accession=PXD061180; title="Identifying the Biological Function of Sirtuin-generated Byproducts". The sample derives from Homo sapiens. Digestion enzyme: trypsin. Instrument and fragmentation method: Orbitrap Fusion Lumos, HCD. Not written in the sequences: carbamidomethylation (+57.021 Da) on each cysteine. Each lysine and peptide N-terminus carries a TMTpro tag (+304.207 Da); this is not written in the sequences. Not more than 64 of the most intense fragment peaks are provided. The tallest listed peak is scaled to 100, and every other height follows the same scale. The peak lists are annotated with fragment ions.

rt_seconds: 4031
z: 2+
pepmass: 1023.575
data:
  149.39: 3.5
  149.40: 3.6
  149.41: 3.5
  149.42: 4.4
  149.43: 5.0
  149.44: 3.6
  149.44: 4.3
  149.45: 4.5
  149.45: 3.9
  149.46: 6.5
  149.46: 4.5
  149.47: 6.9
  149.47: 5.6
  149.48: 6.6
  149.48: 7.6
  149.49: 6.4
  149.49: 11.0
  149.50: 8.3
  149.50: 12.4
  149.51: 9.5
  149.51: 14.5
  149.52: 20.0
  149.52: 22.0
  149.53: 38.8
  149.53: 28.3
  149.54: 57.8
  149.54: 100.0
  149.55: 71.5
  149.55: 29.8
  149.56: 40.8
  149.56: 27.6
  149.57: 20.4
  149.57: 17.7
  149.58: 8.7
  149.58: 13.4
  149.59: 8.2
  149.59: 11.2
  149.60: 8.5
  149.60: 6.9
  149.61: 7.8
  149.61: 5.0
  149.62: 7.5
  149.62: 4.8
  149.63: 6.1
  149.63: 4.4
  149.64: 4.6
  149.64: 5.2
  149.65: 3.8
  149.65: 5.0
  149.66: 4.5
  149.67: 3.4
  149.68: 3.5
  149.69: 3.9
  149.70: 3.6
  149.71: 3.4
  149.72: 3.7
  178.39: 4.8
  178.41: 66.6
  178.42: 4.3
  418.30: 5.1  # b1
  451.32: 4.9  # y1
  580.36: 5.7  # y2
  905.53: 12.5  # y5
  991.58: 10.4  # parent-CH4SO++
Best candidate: IGAM[+15.9949]LAYTPLDEK
Probability: 55%
Alternative assignments: n/a
Measured neutral mass: 2045.135 Da